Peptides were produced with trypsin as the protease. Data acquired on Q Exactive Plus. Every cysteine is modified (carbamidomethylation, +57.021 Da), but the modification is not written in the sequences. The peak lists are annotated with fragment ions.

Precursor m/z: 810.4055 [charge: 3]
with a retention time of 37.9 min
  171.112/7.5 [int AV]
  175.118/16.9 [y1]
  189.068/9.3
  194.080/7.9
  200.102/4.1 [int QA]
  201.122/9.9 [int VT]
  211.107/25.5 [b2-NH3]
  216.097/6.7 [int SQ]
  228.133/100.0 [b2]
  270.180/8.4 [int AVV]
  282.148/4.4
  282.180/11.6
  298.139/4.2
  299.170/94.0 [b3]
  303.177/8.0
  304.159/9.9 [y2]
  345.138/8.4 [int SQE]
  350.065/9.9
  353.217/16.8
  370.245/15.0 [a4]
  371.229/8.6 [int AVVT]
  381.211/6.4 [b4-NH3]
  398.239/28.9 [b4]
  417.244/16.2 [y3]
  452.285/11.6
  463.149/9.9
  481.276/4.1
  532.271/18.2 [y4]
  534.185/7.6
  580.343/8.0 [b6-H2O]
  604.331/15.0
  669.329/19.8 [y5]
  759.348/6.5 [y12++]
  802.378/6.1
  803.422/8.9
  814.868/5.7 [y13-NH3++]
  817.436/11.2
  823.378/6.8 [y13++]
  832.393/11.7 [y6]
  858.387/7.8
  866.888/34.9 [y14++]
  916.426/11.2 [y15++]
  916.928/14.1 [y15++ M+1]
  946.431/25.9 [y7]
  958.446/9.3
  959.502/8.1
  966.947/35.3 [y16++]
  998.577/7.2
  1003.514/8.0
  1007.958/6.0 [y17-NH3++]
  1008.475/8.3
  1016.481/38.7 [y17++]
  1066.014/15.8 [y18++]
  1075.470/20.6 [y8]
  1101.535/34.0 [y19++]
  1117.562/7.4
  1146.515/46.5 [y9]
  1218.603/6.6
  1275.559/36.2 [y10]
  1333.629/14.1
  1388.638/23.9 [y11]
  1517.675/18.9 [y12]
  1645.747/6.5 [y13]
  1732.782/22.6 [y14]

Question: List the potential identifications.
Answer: VQAVVTVSQELEAENYHDIER
Match confidence: firm
Alternatives: nothing close

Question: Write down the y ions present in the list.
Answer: y1, y2, y3, y4, y5, y6, y7, y8, y9, y10, y11, y12, y13, y14, y15, y16, y17, y18 and y19.